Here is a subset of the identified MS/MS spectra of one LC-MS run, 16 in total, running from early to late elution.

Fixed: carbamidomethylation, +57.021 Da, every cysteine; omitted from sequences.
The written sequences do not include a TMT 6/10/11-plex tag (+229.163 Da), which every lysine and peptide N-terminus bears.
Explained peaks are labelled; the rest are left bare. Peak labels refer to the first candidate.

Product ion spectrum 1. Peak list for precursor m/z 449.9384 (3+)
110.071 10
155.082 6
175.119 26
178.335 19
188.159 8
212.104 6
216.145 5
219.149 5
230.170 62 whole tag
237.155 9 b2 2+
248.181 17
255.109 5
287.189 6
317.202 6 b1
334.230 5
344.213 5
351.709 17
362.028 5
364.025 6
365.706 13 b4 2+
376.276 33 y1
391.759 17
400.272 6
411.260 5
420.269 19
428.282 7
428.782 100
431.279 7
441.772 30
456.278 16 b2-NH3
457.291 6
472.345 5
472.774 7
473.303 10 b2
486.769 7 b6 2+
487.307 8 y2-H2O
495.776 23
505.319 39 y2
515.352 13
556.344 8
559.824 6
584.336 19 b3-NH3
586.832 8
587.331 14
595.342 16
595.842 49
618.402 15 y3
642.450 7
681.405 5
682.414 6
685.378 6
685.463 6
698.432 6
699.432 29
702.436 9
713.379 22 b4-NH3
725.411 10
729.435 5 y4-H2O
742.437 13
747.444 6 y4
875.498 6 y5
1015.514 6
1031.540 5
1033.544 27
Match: SRQELEK
Probability: 99%
Alternatives: nothing close
Chemical formula: C52[13C]8H104N14[15N]2O18 | Backbone bonds with an ion: 6 of 6 | Protein: Myosin-11 (MYH11, P35749) | Order not shown by the fragments: none

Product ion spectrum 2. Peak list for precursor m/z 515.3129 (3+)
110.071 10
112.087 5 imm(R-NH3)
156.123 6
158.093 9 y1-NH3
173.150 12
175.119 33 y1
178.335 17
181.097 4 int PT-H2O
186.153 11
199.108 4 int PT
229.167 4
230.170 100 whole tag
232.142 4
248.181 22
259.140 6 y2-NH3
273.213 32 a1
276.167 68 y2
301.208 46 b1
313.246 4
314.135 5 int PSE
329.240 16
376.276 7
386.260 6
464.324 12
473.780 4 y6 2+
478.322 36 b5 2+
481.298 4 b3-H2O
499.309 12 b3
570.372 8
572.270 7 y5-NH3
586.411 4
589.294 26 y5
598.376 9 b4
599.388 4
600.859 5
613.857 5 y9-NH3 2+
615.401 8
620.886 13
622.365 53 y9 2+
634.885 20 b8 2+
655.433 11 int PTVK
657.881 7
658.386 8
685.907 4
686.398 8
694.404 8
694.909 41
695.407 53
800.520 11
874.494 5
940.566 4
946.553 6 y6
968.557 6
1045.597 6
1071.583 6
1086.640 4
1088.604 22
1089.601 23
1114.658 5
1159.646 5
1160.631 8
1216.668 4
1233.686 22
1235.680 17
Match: APTVKPSETR
Probability: 99%
Alternatives: nothing close
Chemical formula: C62[13C]8H120N16[15N]2O20 | Backbone bonds with an ion: 6 of 9 | Protein: Titin (TTN, Q8WZ42) | Order not shown by the fragments: P2-T3, P6-E8

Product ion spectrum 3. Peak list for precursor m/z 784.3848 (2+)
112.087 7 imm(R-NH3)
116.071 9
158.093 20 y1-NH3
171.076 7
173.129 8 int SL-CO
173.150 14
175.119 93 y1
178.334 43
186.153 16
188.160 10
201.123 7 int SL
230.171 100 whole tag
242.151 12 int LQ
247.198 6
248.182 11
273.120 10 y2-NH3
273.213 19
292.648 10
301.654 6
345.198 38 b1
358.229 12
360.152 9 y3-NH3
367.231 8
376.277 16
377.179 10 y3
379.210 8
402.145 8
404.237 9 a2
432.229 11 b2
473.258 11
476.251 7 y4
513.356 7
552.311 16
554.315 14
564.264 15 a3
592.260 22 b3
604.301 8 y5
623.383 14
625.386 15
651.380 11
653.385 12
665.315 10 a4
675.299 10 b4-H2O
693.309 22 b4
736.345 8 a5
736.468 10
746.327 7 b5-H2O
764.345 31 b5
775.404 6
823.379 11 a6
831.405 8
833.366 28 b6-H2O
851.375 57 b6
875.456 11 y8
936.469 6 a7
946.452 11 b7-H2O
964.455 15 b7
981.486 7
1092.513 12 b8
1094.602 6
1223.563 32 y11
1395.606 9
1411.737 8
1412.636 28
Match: DSCTASLQVSDR
Probability: 99%
Alternatives: nothing close
Chemical formula: C59[13C]4H107N18[15N]O25S | Backbone bonds with an ion: 10 of 11 | Protein: Titin (TTN, Q8WZ42) | Order not shown by the fragments: S10-D11

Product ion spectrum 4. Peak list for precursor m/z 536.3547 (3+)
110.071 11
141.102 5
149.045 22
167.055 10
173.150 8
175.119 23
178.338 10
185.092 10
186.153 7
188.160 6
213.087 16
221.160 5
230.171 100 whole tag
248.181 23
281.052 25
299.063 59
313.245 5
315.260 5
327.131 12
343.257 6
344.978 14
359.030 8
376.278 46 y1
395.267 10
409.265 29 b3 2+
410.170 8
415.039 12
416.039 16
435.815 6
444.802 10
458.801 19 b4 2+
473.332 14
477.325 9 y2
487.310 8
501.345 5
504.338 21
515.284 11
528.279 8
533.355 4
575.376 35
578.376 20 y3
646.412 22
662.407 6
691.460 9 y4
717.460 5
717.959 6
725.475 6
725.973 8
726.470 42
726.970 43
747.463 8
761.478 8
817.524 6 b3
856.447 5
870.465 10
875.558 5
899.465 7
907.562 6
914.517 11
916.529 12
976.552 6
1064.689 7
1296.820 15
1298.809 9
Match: TKEVITTK
Probability: 90%
Alternatives: nothing close
Chemical formula: C64[13C]12H134N13[15N]3O20 | Backbone bonds with an ion: 5 of 7 | Protein: Titin (TTN, Q8WZ42) | Order not shown by the fragments: T1-E3

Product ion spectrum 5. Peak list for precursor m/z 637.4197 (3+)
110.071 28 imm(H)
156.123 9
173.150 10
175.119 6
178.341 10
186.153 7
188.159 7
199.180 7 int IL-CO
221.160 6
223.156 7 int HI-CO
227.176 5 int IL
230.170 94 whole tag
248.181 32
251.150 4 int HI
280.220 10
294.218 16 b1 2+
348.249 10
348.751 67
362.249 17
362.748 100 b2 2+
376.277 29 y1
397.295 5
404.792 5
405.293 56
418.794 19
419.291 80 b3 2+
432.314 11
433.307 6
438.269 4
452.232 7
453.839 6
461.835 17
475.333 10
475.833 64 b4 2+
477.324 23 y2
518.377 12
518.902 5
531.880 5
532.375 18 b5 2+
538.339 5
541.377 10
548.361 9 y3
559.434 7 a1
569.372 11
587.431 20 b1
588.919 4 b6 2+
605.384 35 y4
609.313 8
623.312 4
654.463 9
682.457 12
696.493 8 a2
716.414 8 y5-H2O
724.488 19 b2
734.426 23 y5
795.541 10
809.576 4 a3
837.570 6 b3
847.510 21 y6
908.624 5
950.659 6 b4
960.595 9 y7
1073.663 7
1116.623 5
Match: KHILIIEGATK
Probability: 99%
Alternatives: nothing close
Chemical formula: C80[13C]12H159N18[15N]3O21 | Backbone bonds with an ion: 10 of 10 | Protein: Myosin-binding protein C, slow-type (MYBPC1, Q00872) | Order not shown by the fragments: none

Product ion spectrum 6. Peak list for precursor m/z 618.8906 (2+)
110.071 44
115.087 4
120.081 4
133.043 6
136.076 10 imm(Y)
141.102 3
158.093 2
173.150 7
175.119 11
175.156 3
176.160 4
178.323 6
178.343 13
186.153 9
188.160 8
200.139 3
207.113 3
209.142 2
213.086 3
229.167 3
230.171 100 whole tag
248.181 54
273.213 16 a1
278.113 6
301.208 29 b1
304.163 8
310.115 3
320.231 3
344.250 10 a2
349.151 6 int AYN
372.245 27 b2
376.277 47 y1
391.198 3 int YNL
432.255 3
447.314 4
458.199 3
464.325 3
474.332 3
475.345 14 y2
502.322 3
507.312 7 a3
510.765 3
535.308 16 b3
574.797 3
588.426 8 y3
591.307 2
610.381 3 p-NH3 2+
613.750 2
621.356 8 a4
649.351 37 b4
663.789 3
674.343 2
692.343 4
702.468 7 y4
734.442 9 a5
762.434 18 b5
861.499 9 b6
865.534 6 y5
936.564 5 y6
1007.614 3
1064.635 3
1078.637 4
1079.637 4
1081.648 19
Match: AAYNLVK
Probability: 99%
Alternatives: nothing close
Chemical formula: C52[13C]8H99N11[15N]2O14 | Backbone bonds with an ion: 6 of 6 | Protein: ATP-dependent 6-phosphofructokinase, muscle type (PFKM, P08237) | Order not shown by the fragments: none

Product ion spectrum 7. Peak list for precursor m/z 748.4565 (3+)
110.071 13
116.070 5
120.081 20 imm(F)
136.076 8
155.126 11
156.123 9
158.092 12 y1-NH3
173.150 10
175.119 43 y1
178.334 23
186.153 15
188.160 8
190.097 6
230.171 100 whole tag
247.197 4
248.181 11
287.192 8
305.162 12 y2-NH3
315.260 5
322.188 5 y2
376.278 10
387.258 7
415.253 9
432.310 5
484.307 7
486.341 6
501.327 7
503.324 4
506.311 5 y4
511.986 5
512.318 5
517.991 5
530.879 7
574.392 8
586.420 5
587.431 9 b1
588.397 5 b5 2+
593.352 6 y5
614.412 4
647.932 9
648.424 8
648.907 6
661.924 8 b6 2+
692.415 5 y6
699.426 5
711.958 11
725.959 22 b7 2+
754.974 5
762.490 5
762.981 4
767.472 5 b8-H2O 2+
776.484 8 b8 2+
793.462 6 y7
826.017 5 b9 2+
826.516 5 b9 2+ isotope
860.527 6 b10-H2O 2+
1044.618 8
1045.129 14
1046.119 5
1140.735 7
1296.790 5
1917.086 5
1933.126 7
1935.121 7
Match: KKGSSFQTVSALFR
Probability: 99%
Alternatives: nothing close
Chemical formula: C94[13C]12H174N23[15N]3O26 | Backbone bonds with an ion: 9 of 13 | Order not shown by the fragments: K2-S5, A11-L12

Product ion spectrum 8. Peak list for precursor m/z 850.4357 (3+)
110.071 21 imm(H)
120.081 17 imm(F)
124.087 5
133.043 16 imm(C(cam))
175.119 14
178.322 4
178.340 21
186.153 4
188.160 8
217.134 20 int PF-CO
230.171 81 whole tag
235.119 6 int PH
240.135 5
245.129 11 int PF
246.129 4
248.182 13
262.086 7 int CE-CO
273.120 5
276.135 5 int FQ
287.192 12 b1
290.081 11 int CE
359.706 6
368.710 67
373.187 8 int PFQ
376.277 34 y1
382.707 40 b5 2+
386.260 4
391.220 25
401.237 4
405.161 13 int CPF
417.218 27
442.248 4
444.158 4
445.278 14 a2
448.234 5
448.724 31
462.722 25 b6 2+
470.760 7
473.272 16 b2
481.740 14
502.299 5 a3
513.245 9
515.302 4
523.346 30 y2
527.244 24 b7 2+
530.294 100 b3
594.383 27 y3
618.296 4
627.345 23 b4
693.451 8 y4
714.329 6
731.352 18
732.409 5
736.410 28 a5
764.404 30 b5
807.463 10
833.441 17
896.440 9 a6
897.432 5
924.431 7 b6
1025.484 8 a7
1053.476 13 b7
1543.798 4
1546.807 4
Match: GWGPHCEICPFQGTVAFK
Probability: 99%
Alternatives: nothing close
Chemical formula: C111[13C]8H175N27[15N]2O29S2 | Backbone bonds with an ion: 11 of 17 | Protein: Fibrillin-1 (FBN1, P35555) | Order not shown by the fragments: I8-T14

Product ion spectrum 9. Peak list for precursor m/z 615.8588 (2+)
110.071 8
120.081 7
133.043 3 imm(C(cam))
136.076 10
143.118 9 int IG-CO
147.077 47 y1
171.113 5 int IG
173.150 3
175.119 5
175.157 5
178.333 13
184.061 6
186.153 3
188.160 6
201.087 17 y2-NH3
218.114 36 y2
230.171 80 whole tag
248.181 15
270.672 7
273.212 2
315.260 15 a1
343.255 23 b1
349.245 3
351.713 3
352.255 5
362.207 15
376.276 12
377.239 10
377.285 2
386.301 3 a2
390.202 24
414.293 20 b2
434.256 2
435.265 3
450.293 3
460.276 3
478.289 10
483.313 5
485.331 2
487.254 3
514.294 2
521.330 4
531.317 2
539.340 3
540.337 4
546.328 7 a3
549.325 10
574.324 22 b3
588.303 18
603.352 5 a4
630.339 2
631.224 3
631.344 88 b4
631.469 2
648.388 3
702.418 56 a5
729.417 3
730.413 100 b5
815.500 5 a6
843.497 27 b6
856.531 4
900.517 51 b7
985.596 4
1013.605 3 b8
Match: LACGVIGIAQ
Probability: 99%
Alternatives: nothing close
Chemical formula: C51[13C]4H96N13[15N]O15S | Backbone bonds with an ion: 9 of 9 | Protein: Superoxide dismutase [Cu-Zn] (SOD1, P00441) | Order not shown by the fragments: none

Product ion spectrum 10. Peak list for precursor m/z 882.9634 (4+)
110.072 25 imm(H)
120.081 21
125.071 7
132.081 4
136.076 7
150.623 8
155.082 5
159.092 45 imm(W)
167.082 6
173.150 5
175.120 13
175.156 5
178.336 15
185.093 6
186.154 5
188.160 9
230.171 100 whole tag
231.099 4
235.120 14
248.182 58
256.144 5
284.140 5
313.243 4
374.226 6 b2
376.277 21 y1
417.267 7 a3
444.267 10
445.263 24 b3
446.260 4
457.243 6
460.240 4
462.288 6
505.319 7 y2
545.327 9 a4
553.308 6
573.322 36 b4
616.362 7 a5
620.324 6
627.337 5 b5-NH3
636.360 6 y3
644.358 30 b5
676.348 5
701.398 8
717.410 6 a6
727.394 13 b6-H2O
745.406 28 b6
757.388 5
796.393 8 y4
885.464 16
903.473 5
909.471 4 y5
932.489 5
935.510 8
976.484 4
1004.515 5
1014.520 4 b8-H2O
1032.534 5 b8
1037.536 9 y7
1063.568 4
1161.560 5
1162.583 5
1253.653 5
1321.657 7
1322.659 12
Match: SGAQATWTELPWPHEKVDGALCMEK
Probability: 99%
Alternatives: nothing close
Chemical formula: C149[13C]12H249N36[15N]3O45S2 | Backbone bonds with an ion: 12 of 24 | Protein: Hemopexin (HPX, P02790) | Order not shown by the fragments: S1-G2, W7-T8, E9-D18, G19-A20

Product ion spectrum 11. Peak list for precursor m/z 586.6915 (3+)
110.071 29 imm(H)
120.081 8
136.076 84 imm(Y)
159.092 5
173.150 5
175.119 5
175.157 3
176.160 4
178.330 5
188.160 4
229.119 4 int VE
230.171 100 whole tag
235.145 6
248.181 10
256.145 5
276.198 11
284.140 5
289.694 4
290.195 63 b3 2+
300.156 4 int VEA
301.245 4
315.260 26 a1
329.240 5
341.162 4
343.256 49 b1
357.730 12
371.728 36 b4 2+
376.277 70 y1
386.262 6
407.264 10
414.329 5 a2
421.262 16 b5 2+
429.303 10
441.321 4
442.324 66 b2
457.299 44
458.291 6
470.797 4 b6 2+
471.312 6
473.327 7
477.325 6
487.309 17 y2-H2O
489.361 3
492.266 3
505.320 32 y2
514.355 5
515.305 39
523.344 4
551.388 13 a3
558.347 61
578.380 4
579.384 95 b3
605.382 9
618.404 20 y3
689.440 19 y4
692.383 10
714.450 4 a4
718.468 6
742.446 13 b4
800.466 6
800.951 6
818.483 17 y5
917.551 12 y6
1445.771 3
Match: IVHYVVEALEK
Probability: 99%
Alternatives: nothing close
Chemical formula: C77[13C]8H138N16[15N]2O21 | Backbone bonds with an ion: 10 of 10 | Protein: Titin (TTN, Q8WZ42) | Order not shown by the fragments: none

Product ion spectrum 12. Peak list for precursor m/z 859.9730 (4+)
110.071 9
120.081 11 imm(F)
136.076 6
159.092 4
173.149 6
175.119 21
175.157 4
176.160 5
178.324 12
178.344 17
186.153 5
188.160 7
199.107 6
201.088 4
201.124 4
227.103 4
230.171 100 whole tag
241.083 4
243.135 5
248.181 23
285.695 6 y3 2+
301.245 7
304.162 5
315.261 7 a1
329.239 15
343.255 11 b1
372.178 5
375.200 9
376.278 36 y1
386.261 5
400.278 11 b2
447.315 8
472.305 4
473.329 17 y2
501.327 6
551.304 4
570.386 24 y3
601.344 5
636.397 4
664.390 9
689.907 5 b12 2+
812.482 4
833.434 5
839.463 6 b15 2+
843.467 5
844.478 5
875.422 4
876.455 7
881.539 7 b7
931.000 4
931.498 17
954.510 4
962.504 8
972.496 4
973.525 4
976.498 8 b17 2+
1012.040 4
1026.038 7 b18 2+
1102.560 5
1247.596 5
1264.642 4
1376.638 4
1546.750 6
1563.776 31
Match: LGPGLVDAAQARPSDNCVFSVELQLPPK
Probability: 90%
Alternatives: nothing close
Chemical formula: C147[13C]8H252N38[15N]2O45S | Backbone bonds with an ion: 10 of 27 | Protein: Amine oxidase [copper-containing] 3 (AOC3, Q16853) | Order not shown by the fragments: P3-D7, A8-R12, P13-D15, N16-C17, F19-L25

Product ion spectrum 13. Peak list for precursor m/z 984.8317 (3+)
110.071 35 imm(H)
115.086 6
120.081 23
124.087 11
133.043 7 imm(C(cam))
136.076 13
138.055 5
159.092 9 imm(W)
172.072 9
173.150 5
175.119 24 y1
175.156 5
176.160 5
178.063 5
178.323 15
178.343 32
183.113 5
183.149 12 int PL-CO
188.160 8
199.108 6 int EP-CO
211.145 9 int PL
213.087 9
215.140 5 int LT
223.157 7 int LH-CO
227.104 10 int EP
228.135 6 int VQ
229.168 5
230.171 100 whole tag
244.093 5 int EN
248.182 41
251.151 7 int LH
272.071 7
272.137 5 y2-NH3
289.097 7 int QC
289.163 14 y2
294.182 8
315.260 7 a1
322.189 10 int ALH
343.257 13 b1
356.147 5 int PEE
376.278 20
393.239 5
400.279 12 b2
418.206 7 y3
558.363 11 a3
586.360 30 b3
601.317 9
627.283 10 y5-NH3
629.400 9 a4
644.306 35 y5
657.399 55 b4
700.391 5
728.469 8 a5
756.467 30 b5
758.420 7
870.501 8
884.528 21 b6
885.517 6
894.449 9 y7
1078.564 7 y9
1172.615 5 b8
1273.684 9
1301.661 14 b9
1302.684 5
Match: LGWAVQCQEPLTMMALHIPEENR
Probability: 99%
Alternatives: nothing close
Chemical formula: C126[13C]4H207N34[15N]O37S3 | Backbone bonds with an ion: 14 of 22 | Protein: Ryanodine receptor 1 (RYR1, P21817) | Order not shown by the fragments: C7-Q8, P10-M14, A15-L16, H17-I18, P19-E20

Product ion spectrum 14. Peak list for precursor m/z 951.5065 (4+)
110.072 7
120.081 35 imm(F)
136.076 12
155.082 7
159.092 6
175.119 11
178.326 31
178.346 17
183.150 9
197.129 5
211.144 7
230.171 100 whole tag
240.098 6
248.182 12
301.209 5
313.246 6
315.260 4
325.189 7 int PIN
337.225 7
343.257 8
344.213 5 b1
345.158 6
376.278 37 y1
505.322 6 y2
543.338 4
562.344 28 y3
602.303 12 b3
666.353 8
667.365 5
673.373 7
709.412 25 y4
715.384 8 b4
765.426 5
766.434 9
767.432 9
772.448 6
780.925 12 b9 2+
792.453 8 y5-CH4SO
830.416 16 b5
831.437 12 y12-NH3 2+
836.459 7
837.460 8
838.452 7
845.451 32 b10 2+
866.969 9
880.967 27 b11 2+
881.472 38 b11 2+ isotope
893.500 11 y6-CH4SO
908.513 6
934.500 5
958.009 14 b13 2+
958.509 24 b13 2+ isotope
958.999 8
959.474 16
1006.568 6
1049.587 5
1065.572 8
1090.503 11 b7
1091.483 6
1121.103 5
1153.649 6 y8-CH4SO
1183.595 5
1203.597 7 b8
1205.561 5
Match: NEEIDEMIKEAPGPINFTVFLTM(ox)FGEK
Probability: 99%
Alternatives: nothing close
Chemical formula: C164[13C]12H275N34[15N]3O51S2 | Backbone bonds with an ion: 14 of 26 | Protein: Myosin regulatory light chain 2, ventricular/cardiac muscle isoform (MYL2, P10916) | Order not shown by the fragments: E6-M7, P12-G13, P14-M23

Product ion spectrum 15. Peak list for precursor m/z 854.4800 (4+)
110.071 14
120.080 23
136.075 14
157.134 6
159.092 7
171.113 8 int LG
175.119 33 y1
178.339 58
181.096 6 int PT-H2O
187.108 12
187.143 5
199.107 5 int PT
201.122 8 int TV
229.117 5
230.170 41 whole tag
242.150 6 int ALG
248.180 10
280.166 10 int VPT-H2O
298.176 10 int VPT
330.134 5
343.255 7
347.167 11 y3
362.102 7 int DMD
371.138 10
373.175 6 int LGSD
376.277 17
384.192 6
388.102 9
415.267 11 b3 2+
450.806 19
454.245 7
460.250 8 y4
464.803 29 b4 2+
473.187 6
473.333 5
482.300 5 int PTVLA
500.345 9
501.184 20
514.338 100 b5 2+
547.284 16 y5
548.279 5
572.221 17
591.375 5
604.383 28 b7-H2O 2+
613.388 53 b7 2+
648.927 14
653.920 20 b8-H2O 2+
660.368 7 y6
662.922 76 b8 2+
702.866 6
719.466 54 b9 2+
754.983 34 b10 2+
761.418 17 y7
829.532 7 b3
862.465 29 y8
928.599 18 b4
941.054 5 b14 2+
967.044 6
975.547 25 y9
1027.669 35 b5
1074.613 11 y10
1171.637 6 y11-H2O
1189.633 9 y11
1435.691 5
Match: KQNVVPTVLALGSDVDMDVLTTLSLGDR
Probability: 99%
Alternatives: nothing close
Chemical formula: C143[13C]8H258N36[15N]2O48S | Backbone bonds with an ion: 18 of 27 | Protein: Collagen alpha-2(VI) chain (COL6A2, P12110) | Order not shown by the fragments: K1-N3, P6-T7, L11-D14, V15-M17, G26-D27

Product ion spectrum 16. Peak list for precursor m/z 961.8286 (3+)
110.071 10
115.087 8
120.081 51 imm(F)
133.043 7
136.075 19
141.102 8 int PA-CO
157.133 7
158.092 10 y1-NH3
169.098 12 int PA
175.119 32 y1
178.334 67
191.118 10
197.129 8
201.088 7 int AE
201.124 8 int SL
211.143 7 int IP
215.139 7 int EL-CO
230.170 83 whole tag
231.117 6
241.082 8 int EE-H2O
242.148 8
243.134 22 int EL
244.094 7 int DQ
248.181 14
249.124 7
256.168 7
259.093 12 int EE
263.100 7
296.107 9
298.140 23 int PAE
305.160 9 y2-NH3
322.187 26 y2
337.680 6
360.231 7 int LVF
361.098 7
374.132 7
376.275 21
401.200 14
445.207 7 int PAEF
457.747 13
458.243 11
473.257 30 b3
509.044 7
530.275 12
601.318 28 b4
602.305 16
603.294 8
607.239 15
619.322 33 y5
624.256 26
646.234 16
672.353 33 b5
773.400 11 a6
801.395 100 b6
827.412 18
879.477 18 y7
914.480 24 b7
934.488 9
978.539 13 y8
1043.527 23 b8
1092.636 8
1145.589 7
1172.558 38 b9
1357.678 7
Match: GADQAELEEIAFDSSLVFIPAEFR
Probability: 99%
Alternatives: nothing close
Chemical formula: C128[13C]4H200N29[15N]O42 | Backbone bonds with an ion: 12 of 23 | Protein: Collagen alpha-3(VI) chain (COL6A3, P12111) | Order not shown by the fragments: G1-D3, I10-L16, F18-I19, P20-E22

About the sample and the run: Sample: Homo sapiens. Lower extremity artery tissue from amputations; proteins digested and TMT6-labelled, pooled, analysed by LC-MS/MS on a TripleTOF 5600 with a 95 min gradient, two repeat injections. Sample details: material: lower extremity artery. Protein digestion was performed with trypsin. The instrument was TripleTOF 5600, and the fragmentation method was HCD.